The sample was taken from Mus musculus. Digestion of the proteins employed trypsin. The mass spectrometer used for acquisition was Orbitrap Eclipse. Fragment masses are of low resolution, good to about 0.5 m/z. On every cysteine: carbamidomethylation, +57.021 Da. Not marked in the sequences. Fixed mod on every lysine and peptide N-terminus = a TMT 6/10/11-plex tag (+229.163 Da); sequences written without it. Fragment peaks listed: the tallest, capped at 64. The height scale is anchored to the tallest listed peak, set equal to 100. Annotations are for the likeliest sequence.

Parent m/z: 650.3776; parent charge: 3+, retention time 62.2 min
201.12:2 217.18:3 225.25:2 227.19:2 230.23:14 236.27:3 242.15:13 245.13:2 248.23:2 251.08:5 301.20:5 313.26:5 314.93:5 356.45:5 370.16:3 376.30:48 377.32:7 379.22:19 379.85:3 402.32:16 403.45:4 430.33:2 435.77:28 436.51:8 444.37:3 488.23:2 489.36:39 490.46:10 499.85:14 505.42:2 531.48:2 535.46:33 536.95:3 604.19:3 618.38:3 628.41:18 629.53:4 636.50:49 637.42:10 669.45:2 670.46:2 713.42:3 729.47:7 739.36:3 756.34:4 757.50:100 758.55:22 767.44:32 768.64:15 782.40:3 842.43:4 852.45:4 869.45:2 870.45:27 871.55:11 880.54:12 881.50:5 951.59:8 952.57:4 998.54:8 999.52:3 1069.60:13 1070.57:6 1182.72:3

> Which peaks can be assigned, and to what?
301.20 [b1]; 376.30 [y1]; 377.32 [y1 isotope]; 379.22 [b5 2+]; 402.32 [b2]; 403.45 [b2 isotope]; 435.77 [b6 2+]; 489.36 [y2]; 490.46 [y2 isotope]; 499.85 [b7 2+]; 535.46 [b8 2+]; 618.38 [y3-H2O]; 628.41 [b4]; 629.53 [b4 isotope]; 636.50 [y3]; 637.42 [y3 isotope]; 739.36 [b5-H2O]; 757.50 [b5]; 758.55 [b5 isotope]; 767.44 [y4]; 852.45 [b6-H2O]; 870.45 [b6]; 871.55 [b6 isotope]; 880.54 [y5]; 881.50 [y5 isotope]; 951.59 [y6]; 952.57 [y6 isotope]; 998.54 [b7]; 999.52 [b7 isotope]; 1069.60 [b8]; 1070.57 [b8 isotope]; 1182.72 [b9]

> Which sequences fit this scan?
ATPEEIQALMFLK, probability 99%

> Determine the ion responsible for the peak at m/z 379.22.
Ion b5 2+ is the peak at m/z 379.22: the first 5 residues (ATPEE), charge 2+.

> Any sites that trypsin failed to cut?
There are none.

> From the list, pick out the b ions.
b1, b2, b4, b5, b6, b7, b8 and b9.